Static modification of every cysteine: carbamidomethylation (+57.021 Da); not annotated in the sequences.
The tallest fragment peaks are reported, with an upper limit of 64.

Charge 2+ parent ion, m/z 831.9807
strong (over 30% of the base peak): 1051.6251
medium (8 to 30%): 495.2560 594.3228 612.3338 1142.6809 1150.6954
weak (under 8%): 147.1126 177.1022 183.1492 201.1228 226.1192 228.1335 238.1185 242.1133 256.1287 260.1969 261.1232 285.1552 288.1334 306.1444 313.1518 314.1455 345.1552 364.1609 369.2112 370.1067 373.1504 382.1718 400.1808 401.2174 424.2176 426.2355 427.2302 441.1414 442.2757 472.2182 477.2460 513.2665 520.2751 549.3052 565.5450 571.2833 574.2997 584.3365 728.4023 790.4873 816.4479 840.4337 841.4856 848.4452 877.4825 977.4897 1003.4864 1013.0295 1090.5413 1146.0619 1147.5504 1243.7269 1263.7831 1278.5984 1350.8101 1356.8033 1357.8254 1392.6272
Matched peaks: 442.2757 y4; 728.4023 y7; 841.4856 y8; 1051.6251 y10; 1150.6954 y11; 1263.7831 y12; 1350.8101 y13; 242.1133 b3; 313.1518 b4; 400.1808 b5; 513.2665 b6; 612.3338 b7; 382.1718 b5-H2O; 495.2560 b6-H2O; 594.3228 b7-H2O; 285.1552 a4; 584.3365 a7; 201.1228 internal SL; 226.1192 internal QP; 238.1185 internal PAS-H2O; 256.1287 internal PAS; 369.2112 internal PASL
Sequence: SGPASLVPILASQPGIR
Reliability: very high
Mods: none
Molecular formula: C74H127N21O22
Calculated mass: 1661.9465 Da
Mass error: +0.2 ppm
Intensity explained: 57%
From protein: Aldehyde dehydrogenase family 16 member A1 (ALDH16A1, Q8IZ83)
Observed mass: 1661.947 Da
Order not fixed by the main ion series: S1-P3, P8-I9, A11-Q13, P14-R17

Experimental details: Material from Homo sapiens was analysed. Sample details: strain: NB4; material: cells; medium: RPMI-1640; method: label-free nanoLC-MS/MS, Q Exactive, Top10 HCD. MS2 fragmentation method: HCD.